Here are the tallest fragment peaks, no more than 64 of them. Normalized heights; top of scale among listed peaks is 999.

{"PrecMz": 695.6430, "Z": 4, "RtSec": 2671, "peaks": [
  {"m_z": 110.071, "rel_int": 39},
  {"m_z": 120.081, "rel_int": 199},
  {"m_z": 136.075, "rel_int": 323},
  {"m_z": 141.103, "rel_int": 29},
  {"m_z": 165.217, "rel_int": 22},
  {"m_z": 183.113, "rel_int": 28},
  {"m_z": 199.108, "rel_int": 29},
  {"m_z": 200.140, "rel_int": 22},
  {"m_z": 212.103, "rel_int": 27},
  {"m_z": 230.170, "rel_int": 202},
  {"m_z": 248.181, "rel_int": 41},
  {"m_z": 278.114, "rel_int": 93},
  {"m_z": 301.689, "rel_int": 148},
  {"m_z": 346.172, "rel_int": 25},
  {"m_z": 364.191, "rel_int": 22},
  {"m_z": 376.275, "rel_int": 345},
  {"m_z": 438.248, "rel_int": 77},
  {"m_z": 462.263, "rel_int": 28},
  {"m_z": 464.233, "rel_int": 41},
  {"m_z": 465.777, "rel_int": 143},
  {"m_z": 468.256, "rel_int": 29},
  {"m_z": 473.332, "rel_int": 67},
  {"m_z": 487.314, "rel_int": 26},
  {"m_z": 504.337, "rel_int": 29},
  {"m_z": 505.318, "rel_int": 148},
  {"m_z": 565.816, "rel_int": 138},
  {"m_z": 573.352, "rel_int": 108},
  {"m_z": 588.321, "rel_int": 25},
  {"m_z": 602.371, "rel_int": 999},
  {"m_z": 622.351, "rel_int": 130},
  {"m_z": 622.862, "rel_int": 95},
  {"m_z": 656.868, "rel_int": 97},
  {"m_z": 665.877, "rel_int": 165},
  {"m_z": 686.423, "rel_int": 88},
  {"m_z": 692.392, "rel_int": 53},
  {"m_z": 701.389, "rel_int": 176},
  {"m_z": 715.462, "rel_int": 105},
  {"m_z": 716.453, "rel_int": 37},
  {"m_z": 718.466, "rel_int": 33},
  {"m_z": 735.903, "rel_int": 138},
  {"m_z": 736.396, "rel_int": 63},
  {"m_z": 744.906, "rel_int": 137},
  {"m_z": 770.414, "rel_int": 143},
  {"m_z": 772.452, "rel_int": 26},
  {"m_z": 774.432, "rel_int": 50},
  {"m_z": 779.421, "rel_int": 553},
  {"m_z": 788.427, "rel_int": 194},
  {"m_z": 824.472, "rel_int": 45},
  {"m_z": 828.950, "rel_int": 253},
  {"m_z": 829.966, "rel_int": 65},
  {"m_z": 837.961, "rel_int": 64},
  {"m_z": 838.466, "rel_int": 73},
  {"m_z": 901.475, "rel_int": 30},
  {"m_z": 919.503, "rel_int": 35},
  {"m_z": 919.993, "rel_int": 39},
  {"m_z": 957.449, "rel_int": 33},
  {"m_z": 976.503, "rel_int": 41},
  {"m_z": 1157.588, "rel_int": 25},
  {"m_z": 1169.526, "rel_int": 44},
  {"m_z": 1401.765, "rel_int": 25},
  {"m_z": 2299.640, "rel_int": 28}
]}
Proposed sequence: (tmt)-MK(tmt)PDAELSASSVYNLLPEK(tmt)
Assignment confidence: 0.99
Theoretical neutral mass: 2778.5446 Da; Precursor error: -0.6 ppm; Backbone bonds with an ion: 15 of 18; Neutral mass: 2778.543 Da; Order not fixed by the main ion series: M1-K2, P3-D4, A5-E6
Peak identities: Y immonium = 136.075 | intact tag = 230.170 | internal-YN = 278.114 | y_3++ = 301.689 | y_1 = 376.275 | b_4++ = 465.777 | y_2-H2O = 487.314 | y_2 = 505.318 | b_6++ = 565.816 | y_3 = 602.371 | b_7++ = 622.351 | b_8-H2O++ = 656.868 | b_8++ = 665.877 | b_9-H2O++ = 692.392 | b_9++ = 701.389 | y_4 = 715.462 | b_2 = 718.466 | b_10-H2O++ = 735.903 | b_10-NH3++ = 736.396 | b_10++ = 744.906 | b_11-H2O++ = 779.421 | b_11++ = 788.427 | b_12-H2O++ = 828.950 | b_12++ = 837.961 | b_12++ M+1 = 838.466 | b_13++ = 919.503 | b_14++ = 976.503 | b_9 = 1401.765

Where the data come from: The sample was taken from Homo sapiens. The sample: material: vitreous humor. The peptides result from digestion with trypsin. Peptides were fragmented with HCD and the spectra were recorded on Orbitrap Exploris 480.